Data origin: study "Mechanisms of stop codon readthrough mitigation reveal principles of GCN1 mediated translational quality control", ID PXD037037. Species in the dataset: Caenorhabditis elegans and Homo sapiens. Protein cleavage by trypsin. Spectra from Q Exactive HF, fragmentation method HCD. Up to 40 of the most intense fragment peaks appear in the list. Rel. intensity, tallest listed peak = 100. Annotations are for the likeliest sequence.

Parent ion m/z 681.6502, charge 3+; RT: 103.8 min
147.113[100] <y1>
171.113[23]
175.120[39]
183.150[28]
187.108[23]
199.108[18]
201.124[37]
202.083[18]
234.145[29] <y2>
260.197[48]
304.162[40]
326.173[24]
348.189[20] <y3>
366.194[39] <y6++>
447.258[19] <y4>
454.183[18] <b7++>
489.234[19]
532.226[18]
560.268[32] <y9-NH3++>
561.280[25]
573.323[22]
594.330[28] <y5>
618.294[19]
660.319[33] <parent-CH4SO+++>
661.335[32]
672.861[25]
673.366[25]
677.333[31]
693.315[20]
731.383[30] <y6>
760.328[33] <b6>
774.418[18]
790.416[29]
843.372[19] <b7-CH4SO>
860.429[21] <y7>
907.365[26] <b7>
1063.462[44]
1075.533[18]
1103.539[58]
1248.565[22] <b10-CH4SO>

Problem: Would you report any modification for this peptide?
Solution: Yes, the peptide is modified: oxidation on M7.

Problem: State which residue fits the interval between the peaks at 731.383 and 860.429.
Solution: Gap 129.046: glutamate (E), residue mass 129.043.

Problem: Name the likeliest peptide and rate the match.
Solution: VMRDEEM(+15.99)YLEHFVNSK
How sure: very high

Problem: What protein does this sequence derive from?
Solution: adenosine deaminase (adah-1, H2KYI5, Caenorhabditis elegans), residues 275 to 290.

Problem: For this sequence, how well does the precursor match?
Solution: The theoretical m/z is 681.6485, which gives an error of +2.5 ppm.

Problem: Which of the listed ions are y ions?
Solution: y1, y2, y3, y4, y5, y6 and y7.

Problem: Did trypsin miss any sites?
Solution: Missed after R3; count 1.